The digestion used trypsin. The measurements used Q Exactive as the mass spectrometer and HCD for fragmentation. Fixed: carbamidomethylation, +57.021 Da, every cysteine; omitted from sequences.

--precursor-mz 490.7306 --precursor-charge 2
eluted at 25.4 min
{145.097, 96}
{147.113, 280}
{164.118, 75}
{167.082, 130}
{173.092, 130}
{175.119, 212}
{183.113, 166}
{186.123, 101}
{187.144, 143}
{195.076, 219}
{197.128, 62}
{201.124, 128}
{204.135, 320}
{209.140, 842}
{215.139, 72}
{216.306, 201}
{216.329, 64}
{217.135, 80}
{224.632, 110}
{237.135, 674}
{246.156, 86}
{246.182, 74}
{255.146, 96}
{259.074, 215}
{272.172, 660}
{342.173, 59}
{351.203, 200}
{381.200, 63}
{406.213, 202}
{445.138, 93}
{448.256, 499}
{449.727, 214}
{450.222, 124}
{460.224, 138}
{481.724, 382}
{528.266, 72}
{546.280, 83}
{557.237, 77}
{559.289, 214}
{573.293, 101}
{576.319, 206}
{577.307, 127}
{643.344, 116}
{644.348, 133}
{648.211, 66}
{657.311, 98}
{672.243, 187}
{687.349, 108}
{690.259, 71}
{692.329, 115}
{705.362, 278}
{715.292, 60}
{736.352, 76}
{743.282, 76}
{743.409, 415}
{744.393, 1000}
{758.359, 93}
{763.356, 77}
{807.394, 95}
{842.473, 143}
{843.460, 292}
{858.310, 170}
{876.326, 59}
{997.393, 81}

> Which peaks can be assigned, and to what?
[(147.113, "y1"), (246.182, "y2"), (406.213, "y3"), (576.319, "y5"), (705.362, "y6"), (559.289, "y5-NH3"), (687.349, "y6-H2O"), (259.074, "b2-NH3"), (445.138, "b4-NH3"), (557.237, "b5-H2O"), (481.724, "precursor-H2O^2")]

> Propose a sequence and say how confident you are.
QM(ox)EGICVK (prob. 99%)

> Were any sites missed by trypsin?
No missed sites.

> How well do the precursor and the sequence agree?
Theoretical m/z 490.7306; mass error 0.0 ppm.

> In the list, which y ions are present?
y1, y2, y3, y5 and y6.

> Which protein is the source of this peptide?
Protein disulfide isomerase CRELD1 (CRELD1, Q5EA46), residues 338 to 345.